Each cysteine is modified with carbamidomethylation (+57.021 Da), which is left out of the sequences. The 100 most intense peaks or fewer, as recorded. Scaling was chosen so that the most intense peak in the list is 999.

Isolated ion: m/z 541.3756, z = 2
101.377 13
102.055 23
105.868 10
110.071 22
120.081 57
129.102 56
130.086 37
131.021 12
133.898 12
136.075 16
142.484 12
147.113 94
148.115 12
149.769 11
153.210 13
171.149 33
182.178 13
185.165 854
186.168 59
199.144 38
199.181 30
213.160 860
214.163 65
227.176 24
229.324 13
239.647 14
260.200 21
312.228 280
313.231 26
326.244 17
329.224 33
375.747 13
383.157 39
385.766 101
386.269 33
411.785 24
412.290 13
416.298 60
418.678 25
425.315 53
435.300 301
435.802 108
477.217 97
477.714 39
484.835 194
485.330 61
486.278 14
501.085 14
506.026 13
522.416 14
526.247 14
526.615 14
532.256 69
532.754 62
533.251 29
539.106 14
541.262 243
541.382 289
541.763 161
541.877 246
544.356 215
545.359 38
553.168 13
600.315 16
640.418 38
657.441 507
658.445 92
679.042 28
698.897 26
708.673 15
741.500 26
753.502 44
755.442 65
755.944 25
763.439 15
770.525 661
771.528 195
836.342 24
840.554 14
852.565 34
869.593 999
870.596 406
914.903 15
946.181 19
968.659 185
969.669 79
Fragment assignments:
129.102,y1-18
130.086,y1-17
147.113,y1
148.115,y1 M+1
171.149,internal VV-28
185.165,a2
186.168,a2 M+1
199.144,internal VV
199.181,internal LL-28
213.160,b2
214.163,b2 M+1
227.176,internal LL
260.200,y2
312.228,b3
313.231,b3 M+1
326.244,internal VLL
329.224,y5^2
385.766,y6^2
386.269,y6^2 M+1
411.785,b7^2
412.290,b7^2 M+1
416.298,y3
425.315,b4
435.300,y7^2
435.802,y7^2 M+1
484.835,y8^2
544.356,y4
545.359,y4 M+1
640.418,y5-17
657.441,y5
658.445,y5 M+1
753.502,y6-17
770.525,y6
771.528,y6 M+1
852.565,y7-17
869.593,y7
870.596,y7 M+1
968.659,y8
969.669,y8 M+1
First choice: IVVLLQRLK [0.99]
Modified residues: none
Molecular formula: C51H96N14O11
Monoisotopic mass: 1080.7383 Da
Matched intensity: 77%
Bond coverage: 8 of 8
From protein: Proteasome activator complex subunit 1 (PSME1, Q06323)
Neutral mass: 1080.737 Da

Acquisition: The sample was sourced from Homo sapiens. The proteins were cleaved with trypsin. The peptide ions were fragmented by HCD.